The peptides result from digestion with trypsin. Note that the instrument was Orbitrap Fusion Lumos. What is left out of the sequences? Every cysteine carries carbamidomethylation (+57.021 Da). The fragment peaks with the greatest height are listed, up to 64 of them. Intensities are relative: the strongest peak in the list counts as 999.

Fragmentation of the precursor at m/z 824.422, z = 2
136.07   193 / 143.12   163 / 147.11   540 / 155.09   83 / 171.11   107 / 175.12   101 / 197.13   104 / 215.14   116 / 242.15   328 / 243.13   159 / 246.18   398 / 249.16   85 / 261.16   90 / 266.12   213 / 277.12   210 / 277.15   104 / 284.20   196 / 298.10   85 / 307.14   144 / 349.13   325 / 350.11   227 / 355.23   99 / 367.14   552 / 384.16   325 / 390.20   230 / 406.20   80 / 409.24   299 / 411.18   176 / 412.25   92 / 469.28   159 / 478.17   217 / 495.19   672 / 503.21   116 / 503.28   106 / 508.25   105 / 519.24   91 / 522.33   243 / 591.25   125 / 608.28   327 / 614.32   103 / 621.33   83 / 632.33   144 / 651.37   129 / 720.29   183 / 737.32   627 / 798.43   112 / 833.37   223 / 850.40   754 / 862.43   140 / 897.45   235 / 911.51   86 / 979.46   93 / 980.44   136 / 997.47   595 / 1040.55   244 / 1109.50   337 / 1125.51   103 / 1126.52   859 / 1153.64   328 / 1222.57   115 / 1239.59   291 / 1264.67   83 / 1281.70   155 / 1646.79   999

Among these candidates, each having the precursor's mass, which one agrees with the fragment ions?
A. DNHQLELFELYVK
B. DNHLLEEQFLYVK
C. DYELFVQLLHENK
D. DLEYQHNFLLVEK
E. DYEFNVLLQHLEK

Choice A (DNHQLELFELYVK).

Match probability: 99%
Peak assignments:
1126.52 b9
850.40 b7
495.19 b4
737.32 b6
997.47 b8
367.14 b3
147.11 y1
246.18 y2
1109.50 b9-NH3
1153.64 y9
242.15 int(QL)
608.28 b5
349.13 b3-H2O
409.24 y3
1239.59 b10
1040.55 y8
522.33 y4
390.20 int(ELF)
350.11 b3-NH3
833.37 b7-NH3
478.17 b4-NH3
266.12 int(HQ)
277.12 int(FE)
720.29 b6-NH3
243.13 int(LE)
1281.70 y10
980.44 b8-NH3
651.37 y5
591.25 b5-NH3
215.14 int(LE-CO)
1222.57 b10-NH3
798.43 y6
503.28 int(LELF)
508.25 int(HQLE)
277.15 int(LY)
979.46 b8-H2O
519.24 int(ELFE)
261.16 int(LF)
911.51 y7
249.16 int(LY-CO)
1264.67 y10-NH3
406.20 int(ELY)